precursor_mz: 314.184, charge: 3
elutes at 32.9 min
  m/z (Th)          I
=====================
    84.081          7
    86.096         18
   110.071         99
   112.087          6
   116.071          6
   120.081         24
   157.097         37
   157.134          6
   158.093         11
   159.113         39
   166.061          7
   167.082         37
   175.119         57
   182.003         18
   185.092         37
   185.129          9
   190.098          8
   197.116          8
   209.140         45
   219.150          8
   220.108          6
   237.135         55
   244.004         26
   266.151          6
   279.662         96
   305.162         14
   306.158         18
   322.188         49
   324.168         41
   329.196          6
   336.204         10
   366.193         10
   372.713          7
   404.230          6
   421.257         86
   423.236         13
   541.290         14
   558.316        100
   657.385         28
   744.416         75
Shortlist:
1. VPSVHVFR (confidence 0.99)
Backbone bonds with an ion: 6 of 7; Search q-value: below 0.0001; Source protein: Inner membrane complex protein IMC2A (IMC2A, S8G6H2); Observed mass: 939.530 Da
Identified fragments: 175.119 is y1+, 322.188 is y2+, 421.257 is y3+, 558.316 is y4+, 279.662 is y4++, 657.385 is y5+, 329.196 is y5++, 744.416 is y6+, 372.713 is y6++, 158.093 is y1-NH3+, 305.162 is y2-NH3+, 404.230 is y3-NH3+, 541.290 is y4-NH3+, 266.151 is b3-H2O+, 157.097 is PS-CO internal, 167.082 is PS-H2O internal, 185.092 is PS internal, 209.140 is VH-CO internal, 237.135 is VH internal, 306.158 is SVH-H2O internal, 324.168 is SVH internal, 336.204 is VHV internal, 423.236 is SVHV internal, 110.071 is immonium H, 112.087 is immonium R-NH3, 120.081 is immonium F

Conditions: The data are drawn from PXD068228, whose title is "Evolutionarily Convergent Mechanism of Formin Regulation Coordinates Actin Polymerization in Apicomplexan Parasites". Organism of origin: Toxoplasma gondii ME49. Conditions of this sample: strain: ME49; extract: in-gel tryptic digest. Protease used: trypsin. The mass spectrometer used for acquisition was Orbitrap Eclipse.